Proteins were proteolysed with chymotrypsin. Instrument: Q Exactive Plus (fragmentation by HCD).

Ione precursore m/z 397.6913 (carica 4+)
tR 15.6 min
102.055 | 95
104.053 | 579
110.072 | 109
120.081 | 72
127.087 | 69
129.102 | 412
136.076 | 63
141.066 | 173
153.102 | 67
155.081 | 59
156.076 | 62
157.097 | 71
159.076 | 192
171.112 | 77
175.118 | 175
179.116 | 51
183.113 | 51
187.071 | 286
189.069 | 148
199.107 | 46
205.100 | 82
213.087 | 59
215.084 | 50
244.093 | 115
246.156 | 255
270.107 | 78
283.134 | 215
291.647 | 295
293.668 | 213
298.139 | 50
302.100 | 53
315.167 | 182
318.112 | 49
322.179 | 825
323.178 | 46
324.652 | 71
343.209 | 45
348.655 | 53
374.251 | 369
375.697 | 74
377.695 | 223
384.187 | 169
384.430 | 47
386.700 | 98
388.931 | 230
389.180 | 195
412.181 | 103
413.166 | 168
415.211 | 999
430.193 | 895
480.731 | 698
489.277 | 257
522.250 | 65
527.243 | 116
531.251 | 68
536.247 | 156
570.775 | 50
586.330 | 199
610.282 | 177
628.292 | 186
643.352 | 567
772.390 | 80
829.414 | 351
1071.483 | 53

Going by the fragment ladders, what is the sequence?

The precursor ion (m/z 397.6913, charge 4+) has a neutral mass of 1586.736 Da.

In the y series, reading runs from the C-terminus and begins at water plus a proton (19.018):
y1 175.118: +156.100 = R
y2 246.156: +71.038 = A
y3 374.251: +128.095 = K
y4 489.277: +115.026 = D
y5 586.330: +97.053 = P
y6 643.352: +57.022 = G
y7 772.390: +129.038 = E
y8 829.414: +57.024 = G
Last y ion to whole peptide (MH+): 758.33 = a stretch of undetermined residues

b series, read from the N-terminus, starting from a proton (1.007):
b? 315.167: +314.160 = possibly K + W
b? 430.193: +115.026 = D
b? 527.243: +97.050 = P
b? 628.292: +101.049 = T

Joining the ladders at b 628.292 and y 829.414: 131.04 = M

Combined: {314.160}DPTMGEGPDKAR. These steps give only the mass of each gap.

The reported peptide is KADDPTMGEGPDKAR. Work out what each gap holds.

KAD accounts for the 314.160 gap (calc. 314.159).
Calculated mass 1586.736 Da; observed 1586.736 Da.

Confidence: almost certain
Assignments: 102.06 = immonium E | 104.05 = immonium M | 127.09 = internal-GP-CO | 155.08 = internal-GP | 159.08 = internal-AD-CO | 171.11 = internal-PT-CO | 175.12 = y1 | 179.12 = y3-NH3++ | 183.11 = b2-NH3 | 187.07 = internal-AD | 189.07 = internal-MG | 199.11 = internal-PT | 213.09 = internal-DP | 244.09 = internal-GEG | 246.16 = y2 | 270.11 = internal-GPD | 293.67 = y5++ | 298.14 = b3-NH3 | 302.10 = internal-ADD | 315.17 = b3 | 318.11 = internal-MGE | 322.18 = y6++ | 374.25 = y3 | 377.70 = y7-H2O++ | 386.70 = y7++ | 412.18 = b4-H2O | 413.17 = b4-NH3 | 415.21 = y8++ | 430.19 = b4 | 480.73 = y9++ | 489.28 = y4 | 522.25 = y10-H2O++ | 527.24 = b5 | 531.25 = y10++ | 570.78 = y11-H2O++ | 586.33 = y5 | 610.28 = b6-H2O | 628.29 = b6 | 643.35 = y6 | 772.39 = y7 | 829.41 = y8